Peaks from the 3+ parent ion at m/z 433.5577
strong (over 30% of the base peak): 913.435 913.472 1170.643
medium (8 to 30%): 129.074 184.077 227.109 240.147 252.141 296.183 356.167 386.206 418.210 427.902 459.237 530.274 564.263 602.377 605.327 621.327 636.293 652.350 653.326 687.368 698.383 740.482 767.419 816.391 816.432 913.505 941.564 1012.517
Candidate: GAASVPEEVFHR
Certainty: 0.99
Modifications: none
Theoretical neutral mass: 1297.6415 Da
Mass error: +7.5 ppm
Intensity explained: 24%
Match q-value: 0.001
Observed mass: 1297.651 Da
Stretches of unproven order: A2-S4, E8-V9, F10-R12
Marked peaks: 913.435: y7+, 459.237: y3+, 687.368: y5+, 1012.517: y8+, 816.391: y6+, 386.206: b5+, 621.327: y11++

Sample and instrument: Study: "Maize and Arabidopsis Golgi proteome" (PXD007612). The study's record names Arabidopsis thaliana and Zea mays. The digestion used trypsin. Note that the instrument was TripleTOF 5600.